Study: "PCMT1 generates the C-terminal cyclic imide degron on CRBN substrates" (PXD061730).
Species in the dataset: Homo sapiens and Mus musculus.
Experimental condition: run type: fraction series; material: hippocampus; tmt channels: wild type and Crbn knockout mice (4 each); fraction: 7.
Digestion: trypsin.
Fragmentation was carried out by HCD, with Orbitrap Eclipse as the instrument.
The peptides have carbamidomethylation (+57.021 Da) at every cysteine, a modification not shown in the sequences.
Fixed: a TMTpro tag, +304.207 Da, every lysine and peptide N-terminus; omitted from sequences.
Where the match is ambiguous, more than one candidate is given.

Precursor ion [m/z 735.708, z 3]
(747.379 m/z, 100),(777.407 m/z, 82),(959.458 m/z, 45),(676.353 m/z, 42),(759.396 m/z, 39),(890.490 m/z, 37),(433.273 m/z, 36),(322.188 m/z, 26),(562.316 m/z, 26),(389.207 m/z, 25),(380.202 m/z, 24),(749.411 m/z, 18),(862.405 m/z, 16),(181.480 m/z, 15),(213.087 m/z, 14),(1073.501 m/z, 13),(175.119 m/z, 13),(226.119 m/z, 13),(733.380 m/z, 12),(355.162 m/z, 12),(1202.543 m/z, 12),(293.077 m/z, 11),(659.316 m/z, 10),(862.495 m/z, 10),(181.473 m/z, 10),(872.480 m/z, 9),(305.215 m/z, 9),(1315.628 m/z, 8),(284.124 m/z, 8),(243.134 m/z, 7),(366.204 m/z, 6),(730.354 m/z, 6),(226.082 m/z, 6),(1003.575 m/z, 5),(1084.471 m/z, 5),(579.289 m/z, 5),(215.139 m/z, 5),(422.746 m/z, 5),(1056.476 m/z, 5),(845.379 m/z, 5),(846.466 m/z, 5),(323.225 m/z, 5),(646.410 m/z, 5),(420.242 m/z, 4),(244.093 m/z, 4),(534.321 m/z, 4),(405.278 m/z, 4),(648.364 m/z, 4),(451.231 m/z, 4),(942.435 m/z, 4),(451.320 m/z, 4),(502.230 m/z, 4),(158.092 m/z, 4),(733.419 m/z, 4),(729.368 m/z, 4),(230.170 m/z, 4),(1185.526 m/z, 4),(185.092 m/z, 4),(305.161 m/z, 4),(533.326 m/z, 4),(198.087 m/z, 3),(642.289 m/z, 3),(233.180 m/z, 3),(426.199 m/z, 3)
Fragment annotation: 747.379 = y6, 777.407 = b4, 959.458 = y8, 676.353 = b3, 759.396 = b4-H2O, 890.490 = b5, 433.273 = b1, 322.188 = y2, 562.316 = b2, 749.411 = a4, 862.405 = y7, 213.087 = PD internal, 1073.501 = y9, 175.119 = y1, 226.119 = y3 2+, 355.162 = PQE internal, 1202.543 = y10, 659.316 = y5-NH3, 862.495 = a5, 872.480 = b5-H2O, 305.215 = whole tag, 1315.628 = y11, 284.124 = PDA internal, 243.134 = IE internal, 730.354 = y6-NH3, 226.082 = EN-H2O internal, 1003.575 = b6, 579.289 = y4, 215.139 = TI internal, 1056.476 = y9-NH3, 845.379 = y7-NH3, 244.093 = EN internal, 534.321 = a2, 405.278 = a1, 648.364 = a3, 451.231 = y3, 942.435 = y8-NH3, 502.230 = PQEF internal, 158.092 = y1-NH3, 729.368 = y6-H2O, 1185.526 = y10-NH3, 185.092 = PD-CO internal, 305.161 = y2-NH3, 426.199 = APQE internal
Proposed sequence: QENTIIENPDAPQEFR, probability 99%
Calculated mass: 2204.1034 Da | Explained intensity: 82% | Protein: Brefeldin A-inhibited guanine nucleotide-exchange protein 3 (Arfgef3, Q3UGY8) | Taxon: Mus musculus | Measured neutral mass: 2204.102 Da | Order not fixed by the main ion series: A11-P12